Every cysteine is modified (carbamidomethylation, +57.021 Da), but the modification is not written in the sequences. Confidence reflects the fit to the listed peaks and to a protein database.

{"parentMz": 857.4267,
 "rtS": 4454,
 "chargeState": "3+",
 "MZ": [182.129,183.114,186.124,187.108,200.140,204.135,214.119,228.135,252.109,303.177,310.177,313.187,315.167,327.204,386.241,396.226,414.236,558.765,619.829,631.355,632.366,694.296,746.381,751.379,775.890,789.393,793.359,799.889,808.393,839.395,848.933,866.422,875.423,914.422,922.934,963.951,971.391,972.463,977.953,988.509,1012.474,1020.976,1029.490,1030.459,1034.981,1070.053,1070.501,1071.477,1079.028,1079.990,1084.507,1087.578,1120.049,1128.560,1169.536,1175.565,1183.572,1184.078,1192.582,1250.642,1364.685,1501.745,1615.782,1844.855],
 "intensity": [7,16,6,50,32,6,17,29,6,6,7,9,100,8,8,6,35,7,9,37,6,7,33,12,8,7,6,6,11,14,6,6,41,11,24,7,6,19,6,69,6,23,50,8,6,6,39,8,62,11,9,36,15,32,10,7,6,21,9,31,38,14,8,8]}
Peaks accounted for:
186.124 int(VN-CO)
187.108 b(2)
200.140 int(VQ-CO)
214.119 int(VN)
228.135 int(VQ)
252.109 int(NH)
303.177 y(2)
313.187 int(VVN)
315.167 b(3)
327.204 int(VQV)
386.241 a(4)
396.226 b(4)-H2O
414.236 b(4)
631.355 y(5)
746.381 y(6)
751.379 y(12) 2+
799.889 y(13)-NH3 2+
808.393 y(13) 2+
875.423 y(7)
914.422 y(15)-NH3 2+
922.934 y(15) 2+
963.951 y(16)-NH3 2+
972.463 y(16) 2+
988.509 y(8)
1020.976 y(17)-NH3 2+
1029.490 y(17) 2+
1070.501 y(18)-NH3 2+
1079.028 y(18) 2+
1087.578 y(9)
1120.049 y(19)-NH3 2+
1128.560 y(19) 2+
1183.572 y(20)-H2O 2+
1184.078 y(20)-NH3 2+
1192.582 y(20) 2+
1250.642 y(10)
1364.685 y(11)
1501.745 y(12)
1615.782 y(13)
1844.855 y(15)
ID: SVQVVNVNDNHNYVLEDNTLQR (prob. 0.99)
Calculated mass: 2569.2521 Da
Share of listed intensity explained: 83%
Source protein: GB1/RHD3-type G domain-containing protein (101737960, A0A8R2ANI8)
Taxon: Bombyx mori
Measured neutral mass: 2569.258 Da
Residues whose order the peaks leave open: S1-V2, N8-D9, N18-L20, Q21-R22

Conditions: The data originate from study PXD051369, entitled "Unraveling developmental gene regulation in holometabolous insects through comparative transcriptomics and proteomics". Sample origin: Bombyx mori. The proteins were cleaved with trypsin. Fragment spectra were generated by HCD and measured on Orbitrap Exploris 480.